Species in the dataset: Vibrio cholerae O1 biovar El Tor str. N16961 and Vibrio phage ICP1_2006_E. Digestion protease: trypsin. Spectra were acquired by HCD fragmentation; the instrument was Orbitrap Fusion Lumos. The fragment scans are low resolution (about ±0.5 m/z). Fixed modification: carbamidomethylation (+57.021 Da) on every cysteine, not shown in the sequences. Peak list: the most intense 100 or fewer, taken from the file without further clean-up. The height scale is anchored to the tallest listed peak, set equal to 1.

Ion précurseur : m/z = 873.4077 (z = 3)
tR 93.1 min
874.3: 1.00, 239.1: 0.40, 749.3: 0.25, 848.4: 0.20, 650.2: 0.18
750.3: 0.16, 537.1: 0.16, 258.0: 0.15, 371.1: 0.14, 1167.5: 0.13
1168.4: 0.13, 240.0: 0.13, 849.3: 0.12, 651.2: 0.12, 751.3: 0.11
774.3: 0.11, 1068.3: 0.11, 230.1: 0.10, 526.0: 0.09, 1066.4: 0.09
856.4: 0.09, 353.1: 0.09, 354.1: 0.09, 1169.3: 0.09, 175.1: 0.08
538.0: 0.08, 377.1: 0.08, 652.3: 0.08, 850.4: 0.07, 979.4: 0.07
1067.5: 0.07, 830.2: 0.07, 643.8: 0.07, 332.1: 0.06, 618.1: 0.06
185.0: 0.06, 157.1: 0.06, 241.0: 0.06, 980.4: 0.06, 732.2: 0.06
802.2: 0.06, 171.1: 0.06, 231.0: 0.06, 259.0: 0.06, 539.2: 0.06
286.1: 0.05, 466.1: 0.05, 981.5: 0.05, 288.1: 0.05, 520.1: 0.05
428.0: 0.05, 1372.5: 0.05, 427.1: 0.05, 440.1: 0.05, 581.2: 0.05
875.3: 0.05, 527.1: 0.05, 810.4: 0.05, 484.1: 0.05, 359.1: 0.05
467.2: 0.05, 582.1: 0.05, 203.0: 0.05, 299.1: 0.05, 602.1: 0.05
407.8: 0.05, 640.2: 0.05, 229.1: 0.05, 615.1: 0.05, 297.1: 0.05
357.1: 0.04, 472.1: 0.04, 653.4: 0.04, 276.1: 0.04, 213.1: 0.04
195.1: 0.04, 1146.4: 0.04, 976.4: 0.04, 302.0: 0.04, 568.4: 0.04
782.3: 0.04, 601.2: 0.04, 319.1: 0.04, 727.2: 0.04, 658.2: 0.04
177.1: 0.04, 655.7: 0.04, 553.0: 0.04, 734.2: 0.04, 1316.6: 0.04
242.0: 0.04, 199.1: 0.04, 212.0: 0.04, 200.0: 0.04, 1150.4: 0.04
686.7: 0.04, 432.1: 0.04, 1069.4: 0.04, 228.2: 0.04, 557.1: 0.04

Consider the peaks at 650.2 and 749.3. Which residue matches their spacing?
The difference is 99.1, which corresponds to valine (V), residue mass 99.1.

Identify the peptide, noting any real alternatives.
QEIIDSM(+15.99)GENNGFTSMVVLCTTR, high, 98%

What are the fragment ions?
175.1 y1+ +R
276.1 y2+ +T
377.1 y3+ +T
537.1 y4+ +C
650.2 y5+ +L
749.3 y6+ +V
848.4 y7+ +V
979.4 y8+ +M
1066.4 y9+ +S
1167.5 y10+ +T
686.7 y12++ +GF
1068.3 y19++
258.0 b2+ +QE
371.1 b3+ +I
484.1 b4+ +I
520.1 y4-NH3+
1150.4 y10-NH3+
353.1 b3-H2O+
466.1 b4-H2O+
581.2 b5-H2O+
643.8 b12-H2O++
856.4 y15-NH3++ or y15-H2O++
849.3 y7+ iso1
980.4 y8+ iso1
1067.5 y9+ iso1

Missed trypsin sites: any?
No.

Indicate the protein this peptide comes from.
Putative major head protein (ORF122, F1D1E5, Vibrio phage), residues 189 to 211.

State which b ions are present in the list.
b2, b3 and b4.

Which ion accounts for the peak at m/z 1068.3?
The m/z 1068.3 peak is y19++, meaning the last 19 residues (DSMGENNGFTSMVVLCTTR), charge 2+.